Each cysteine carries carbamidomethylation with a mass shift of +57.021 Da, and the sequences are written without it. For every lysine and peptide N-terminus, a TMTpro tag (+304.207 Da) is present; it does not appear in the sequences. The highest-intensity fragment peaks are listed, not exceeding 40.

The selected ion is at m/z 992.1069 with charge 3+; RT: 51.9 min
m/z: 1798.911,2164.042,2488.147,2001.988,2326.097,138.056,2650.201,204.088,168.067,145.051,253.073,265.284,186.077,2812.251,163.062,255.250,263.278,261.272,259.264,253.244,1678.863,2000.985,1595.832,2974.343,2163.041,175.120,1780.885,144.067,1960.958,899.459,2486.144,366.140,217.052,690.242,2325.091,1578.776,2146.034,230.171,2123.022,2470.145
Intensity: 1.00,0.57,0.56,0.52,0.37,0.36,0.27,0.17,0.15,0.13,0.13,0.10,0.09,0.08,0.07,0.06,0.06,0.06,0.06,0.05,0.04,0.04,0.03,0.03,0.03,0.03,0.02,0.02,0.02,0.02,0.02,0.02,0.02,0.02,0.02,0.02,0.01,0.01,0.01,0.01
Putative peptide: unknown
Measured neutral mass: 2973.299 Da

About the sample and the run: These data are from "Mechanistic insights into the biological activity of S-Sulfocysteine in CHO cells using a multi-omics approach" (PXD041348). Sample from Cricetulus griseus. The sample: run type: fraction series; strain: CHO-K1 GS; material: cells; extract: tryptic peptides, high pH reversed-phase fraction; fraction: fraction 2. Cleaved with trypsin. Analysis was carried out on timsTOF Pro.